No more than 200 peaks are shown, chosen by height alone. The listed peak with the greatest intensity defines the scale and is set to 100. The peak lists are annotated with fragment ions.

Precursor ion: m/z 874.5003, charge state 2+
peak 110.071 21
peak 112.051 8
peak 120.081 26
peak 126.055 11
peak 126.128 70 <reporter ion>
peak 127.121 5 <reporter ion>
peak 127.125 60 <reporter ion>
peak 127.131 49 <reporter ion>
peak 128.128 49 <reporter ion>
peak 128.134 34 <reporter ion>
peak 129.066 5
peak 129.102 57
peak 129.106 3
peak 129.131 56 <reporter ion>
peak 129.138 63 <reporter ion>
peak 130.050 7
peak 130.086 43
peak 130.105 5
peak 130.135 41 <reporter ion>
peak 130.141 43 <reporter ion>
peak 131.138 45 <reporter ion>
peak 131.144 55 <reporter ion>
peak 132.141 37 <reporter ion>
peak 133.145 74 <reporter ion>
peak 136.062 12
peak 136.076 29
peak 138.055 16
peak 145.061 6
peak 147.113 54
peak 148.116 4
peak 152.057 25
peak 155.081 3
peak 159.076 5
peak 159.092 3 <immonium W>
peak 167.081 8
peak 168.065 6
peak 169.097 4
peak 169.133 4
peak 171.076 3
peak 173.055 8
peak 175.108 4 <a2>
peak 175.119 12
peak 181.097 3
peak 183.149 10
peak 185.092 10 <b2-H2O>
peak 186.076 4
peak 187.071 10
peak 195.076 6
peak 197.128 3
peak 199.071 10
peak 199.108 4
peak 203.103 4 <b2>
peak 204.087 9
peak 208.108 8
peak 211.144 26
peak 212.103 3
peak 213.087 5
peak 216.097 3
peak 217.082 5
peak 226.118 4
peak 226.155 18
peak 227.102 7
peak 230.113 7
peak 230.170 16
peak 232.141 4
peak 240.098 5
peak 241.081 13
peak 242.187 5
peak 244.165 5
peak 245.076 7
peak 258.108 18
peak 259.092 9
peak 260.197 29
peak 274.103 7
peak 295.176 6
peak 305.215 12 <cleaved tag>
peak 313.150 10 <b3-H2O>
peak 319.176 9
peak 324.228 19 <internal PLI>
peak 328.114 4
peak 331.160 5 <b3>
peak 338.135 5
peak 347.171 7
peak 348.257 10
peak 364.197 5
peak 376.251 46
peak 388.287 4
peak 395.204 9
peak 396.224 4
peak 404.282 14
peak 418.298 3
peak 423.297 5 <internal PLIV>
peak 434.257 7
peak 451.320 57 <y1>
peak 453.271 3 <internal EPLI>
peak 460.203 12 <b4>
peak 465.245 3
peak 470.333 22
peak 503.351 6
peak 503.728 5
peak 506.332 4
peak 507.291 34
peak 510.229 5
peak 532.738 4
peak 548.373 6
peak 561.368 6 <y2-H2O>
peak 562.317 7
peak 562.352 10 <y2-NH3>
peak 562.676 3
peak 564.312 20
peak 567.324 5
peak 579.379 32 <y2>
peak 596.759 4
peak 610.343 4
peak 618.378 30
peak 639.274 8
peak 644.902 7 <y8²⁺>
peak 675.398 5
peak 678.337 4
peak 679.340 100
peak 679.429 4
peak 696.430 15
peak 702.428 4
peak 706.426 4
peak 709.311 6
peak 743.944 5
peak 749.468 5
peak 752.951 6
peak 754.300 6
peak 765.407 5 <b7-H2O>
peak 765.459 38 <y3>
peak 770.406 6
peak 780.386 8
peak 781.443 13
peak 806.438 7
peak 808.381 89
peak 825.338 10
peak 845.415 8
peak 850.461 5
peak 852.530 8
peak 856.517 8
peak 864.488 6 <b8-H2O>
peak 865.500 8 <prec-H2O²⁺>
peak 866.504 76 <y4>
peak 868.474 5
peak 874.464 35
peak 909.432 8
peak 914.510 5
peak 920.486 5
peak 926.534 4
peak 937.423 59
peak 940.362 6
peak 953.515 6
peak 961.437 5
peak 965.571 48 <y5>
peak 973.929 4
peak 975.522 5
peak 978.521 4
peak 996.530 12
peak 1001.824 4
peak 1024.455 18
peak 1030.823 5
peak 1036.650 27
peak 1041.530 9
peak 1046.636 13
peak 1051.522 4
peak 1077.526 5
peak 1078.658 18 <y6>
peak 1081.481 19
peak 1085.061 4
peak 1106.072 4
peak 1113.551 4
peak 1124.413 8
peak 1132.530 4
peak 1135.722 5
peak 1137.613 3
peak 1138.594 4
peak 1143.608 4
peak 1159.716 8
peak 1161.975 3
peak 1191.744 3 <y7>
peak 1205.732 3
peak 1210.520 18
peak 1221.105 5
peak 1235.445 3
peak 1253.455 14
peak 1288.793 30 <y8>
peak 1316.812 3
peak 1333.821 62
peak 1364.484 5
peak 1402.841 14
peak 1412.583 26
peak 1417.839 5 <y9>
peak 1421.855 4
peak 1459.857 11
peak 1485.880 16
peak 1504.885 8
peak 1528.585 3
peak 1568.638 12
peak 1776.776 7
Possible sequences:
* TTQEPLIVTWQK(tmtpro) | 0.99
Chemical formula: C74[13C]7H131N17[15N]2O23; Monoisotopic mass: 1746.9841 Da; Precursor mass error: +1.1 ppm; Explained intensity: 38%; Taxon: Rattus norvegicus; Measured neutral mass: 1746.986 Da; Residues whose order the peaks leave open: none

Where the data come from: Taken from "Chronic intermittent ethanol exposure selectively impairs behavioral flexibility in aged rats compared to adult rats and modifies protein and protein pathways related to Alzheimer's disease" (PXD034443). The origin of the sample is Rattus norvegicus. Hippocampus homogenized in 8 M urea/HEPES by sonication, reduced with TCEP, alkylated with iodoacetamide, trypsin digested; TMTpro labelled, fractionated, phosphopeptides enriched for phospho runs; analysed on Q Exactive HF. Conditions of this sample: material: hippocampus; time: young adult (8 weeks old at start); extract: phosphopeptide enrichment; tmt mix: ethanol gavage and water gavage rats; fraction: 10. Proteolysis: trypsin. Instrument used: Q Exactive HF.